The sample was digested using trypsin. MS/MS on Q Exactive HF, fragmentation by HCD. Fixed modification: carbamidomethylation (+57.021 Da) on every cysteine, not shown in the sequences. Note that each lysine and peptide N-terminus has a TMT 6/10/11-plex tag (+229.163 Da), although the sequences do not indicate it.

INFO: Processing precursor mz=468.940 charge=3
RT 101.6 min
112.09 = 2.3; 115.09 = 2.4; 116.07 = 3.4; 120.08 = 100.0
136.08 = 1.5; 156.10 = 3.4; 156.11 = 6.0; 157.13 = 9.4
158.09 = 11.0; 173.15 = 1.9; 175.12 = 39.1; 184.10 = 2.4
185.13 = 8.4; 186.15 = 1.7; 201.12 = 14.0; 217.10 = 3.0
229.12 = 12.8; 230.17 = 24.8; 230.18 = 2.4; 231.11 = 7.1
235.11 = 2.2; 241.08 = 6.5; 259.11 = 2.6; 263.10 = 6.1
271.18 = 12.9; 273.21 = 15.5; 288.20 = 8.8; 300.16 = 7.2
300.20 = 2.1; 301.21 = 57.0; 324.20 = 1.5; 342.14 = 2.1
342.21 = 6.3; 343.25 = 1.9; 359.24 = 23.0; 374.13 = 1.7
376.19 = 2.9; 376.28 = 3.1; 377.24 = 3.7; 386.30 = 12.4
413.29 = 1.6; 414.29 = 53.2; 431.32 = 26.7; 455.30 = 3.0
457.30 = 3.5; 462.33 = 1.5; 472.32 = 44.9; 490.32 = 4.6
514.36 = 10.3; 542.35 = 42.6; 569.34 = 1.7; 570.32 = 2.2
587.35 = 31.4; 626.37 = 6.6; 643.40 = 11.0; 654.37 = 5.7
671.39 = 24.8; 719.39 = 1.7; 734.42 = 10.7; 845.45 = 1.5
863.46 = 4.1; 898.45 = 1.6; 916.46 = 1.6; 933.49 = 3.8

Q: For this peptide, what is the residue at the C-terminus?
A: R, that is, arginine.

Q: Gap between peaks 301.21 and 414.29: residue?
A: A gap of 113.08 fits leucine or isoleucine (L/I), residue mass 113.08.

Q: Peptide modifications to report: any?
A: No, none.

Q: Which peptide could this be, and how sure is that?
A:
#1 ALQEFDLALR, probability 0.99

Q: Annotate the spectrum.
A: [(112.09, "imm(R-NH3)"), (120.08, "imm(F)"), (157.13, "internal LA-CO"), (158.09, "y1-NH3"), (175.12, "y1"), (185.13, "internal LA"), (201.12, "internal DL-CO"), (229.12, "internal DL"), (230.17, "intact tag"), (235.11, "internal FD-CO"), (263.10, "internal FD"), (271.18, "y2-NH3"), (273.21, "a1"), (288.20, "y2"), (300.16, "internal DLA"), (301.21, "b1"), (342.21, "y3-NH3"), (359.24, "y3"), (376.19, "internal FDL"), (386.30, "a2"), (414.29, "b2"), (455.30, "y4-NH3"), (472.32, "y4"), (514.36, "a3"), (542.35, "b3"), (569.34, "y5-H2O"), (570.32, "y5-NH3"), (587.35, "y5"), (643.40, "a4"), (654.37, "b4-NH3"), (671.39, "b4"), (734.42, "y6"), (845.45, "y7-H2O"), (863.46, "y7"), (916.46, "b6-NH3"), (933.49, "b6")]